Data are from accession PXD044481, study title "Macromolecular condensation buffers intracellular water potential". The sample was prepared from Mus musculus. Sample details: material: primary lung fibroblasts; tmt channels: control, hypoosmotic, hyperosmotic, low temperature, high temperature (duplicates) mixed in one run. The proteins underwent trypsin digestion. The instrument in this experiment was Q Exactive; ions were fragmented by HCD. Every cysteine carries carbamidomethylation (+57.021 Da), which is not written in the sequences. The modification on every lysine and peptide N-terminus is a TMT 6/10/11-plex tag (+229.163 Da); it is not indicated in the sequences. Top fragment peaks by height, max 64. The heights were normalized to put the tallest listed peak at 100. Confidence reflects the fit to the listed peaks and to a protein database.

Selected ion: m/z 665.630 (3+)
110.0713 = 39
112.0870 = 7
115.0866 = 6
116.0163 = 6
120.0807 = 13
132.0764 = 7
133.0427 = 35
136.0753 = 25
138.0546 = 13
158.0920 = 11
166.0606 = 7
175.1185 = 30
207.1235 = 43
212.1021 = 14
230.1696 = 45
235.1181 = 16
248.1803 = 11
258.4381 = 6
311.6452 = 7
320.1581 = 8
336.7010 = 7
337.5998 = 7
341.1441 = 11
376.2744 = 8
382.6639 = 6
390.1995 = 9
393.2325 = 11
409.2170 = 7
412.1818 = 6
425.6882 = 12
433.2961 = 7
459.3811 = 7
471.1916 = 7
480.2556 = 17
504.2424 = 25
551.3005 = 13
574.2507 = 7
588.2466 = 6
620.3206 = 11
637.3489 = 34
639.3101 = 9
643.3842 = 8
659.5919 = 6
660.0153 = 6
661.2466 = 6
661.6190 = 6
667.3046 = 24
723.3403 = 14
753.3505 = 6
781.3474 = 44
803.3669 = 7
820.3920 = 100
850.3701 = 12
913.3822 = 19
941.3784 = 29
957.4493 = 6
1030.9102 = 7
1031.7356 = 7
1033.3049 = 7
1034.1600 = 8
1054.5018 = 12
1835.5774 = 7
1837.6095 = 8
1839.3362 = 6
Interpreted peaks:
mz,ion
820.3920,y7
230.1696,intact tag
781.3474,b4
207.1235,PH-CO internal
110.0713,H immonium
133.0427,C(cam) immonium
175.1185,y1
941.3784,b5
504.2424,b2
136.0753,Y immonium
667.3046,b3
913.3822,a5
480.2556,y4
235.1181,PH internal
212.1021,PN internal
723.3403,y6
120.0807,F immonium
1054.5018,y9
341.1441,PNE internal
158.0920,y1-NH3
390.1995,b1
639.3101,a3
803.3669,y7-NH3
112.0870,R-NH3 immonium
409.2170,y3
412.1818,PNEA internal
957.4493,y8
753.3505,a4
588.2466,b7++
Peptide call: CNYNCPHPNEASFR
Confidence in the match: very strong, 99%
Formula: C81[13C]4H124N25[15N]O26S2
Explained intensity: 68%
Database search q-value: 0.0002
Observed mass: 1993.868 Da